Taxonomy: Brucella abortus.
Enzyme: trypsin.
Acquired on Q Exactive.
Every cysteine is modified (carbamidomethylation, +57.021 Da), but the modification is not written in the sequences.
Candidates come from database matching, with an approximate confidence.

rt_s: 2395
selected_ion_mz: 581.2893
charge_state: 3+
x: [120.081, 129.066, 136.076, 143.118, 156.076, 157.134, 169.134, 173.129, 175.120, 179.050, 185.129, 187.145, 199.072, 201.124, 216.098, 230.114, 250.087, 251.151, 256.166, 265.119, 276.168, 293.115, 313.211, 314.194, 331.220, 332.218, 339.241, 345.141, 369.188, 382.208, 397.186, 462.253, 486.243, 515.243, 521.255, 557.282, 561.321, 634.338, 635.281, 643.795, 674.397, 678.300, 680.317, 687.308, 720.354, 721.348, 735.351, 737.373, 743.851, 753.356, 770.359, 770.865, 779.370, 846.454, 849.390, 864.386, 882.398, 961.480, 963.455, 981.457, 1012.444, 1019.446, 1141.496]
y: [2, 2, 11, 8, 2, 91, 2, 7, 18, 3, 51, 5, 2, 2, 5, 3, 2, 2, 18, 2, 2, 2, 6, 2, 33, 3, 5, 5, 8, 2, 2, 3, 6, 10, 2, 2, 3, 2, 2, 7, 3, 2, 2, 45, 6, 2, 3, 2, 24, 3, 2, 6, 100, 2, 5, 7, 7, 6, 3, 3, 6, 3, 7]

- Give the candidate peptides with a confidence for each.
  AIALSQEYEYAGDRR - 0.99

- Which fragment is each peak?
  779.370 = y_13++, 157.134 = a_2, 185.129 = b_2, 687.308 = y_11++, 331.220 = y_2, 743.851 = y_12++, 256.166 = b_3, 175.120 = y_1, 136.076 = Y immonium, 515.243 = y_8++, 369.188 = y_6++, 643.795 = y_10++, 173.129 = int. LS-CO, 1141.496 = y_9-NH3, 770.865 = y_13-NH3++, 313.211 = y_2-H2O, 486.243 = y_4-NH3, 1012.444 = y_8-NH3, 216.098 = int. SQ, 345.141 = int. SQE, 849.390 = y_7-NH3, 201.124 = int. LS, 737.373 = y_6, 635.281 = y_10-NH3++, 557.282 = y_5-NH3, 678.300 = y_11-H2O++, 770.359 = y_13-H2O++, 293.115 = int. EY, 129.066 = int. AG, 314.194 = y_2-NH3, 265.119 = int. EY-CO

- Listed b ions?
  b2 and b3.

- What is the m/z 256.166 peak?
  m/z 256.166 = b_3; the first 3 residues (AIA), charge 1+.

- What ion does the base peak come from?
  m/z 779.370 is assigned as y_13++, that is, the last 13 residues (ALSQEYEYAGDRR), charge 2+.